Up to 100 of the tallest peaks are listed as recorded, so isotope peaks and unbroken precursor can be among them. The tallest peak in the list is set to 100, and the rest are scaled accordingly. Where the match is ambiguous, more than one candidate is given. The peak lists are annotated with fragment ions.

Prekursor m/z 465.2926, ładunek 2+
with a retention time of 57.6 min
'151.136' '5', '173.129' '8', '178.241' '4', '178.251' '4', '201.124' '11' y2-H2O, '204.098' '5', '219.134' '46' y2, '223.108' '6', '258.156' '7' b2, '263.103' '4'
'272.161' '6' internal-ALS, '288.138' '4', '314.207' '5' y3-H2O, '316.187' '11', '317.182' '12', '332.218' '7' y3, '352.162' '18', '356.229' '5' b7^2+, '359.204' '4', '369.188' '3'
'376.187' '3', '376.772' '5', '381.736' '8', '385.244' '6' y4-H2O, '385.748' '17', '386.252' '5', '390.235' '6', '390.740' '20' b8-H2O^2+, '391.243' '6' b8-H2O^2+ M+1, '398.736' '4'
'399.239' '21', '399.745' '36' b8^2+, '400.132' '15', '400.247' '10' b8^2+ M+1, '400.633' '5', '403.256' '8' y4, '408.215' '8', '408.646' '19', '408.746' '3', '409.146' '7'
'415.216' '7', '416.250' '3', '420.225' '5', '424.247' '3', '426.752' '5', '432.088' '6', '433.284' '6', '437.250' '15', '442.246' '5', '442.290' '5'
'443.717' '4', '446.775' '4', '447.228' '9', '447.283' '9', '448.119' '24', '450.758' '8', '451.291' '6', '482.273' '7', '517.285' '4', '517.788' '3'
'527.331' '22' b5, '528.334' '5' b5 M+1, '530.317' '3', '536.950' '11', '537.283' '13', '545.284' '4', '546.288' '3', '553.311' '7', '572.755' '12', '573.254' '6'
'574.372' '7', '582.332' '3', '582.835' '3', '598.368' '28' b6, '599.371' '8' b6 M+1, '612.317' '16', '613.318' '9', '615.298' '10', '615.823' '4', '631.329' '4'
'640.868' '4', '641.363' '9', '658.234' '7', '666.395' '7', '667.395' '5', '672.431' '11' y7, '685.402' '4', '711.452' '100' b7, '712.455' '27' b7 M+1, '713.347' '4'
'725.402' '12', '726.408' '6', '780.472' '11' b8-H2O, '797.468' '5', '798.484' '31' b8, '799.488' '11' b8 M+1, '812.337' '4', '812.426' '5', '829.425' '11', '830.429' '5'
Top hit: TRVGLALSL
Confidence in the match: 0.99
PTMs: none
Precursor error: +0.1 ppm
Share of listed intensity explained: 43%
Cleavages seen: 5 of 8
From protein: Adhesion G protein-coupled receptor E5 (ADGRE5, P48960)
Location: 551-559
Taxon: Homo sapiens
Residues whose order the peaks leave open: T1-R2, V3-L5

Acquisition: Source organism: Homo sapiens. Conditions of this sample: material: CD34-enriched hematopoietic progenitor cells from mobilized blood; clinical group: benign (no hematological malignancy); extract: HLA class I peptides (W6/32 immunoaffinity); method: nano-LC-MS/MS, Orbitrap Fusion Lumos, CID, positive. Note that the peptides were measured with no protease digestion. Ion dissociation was performed by CID.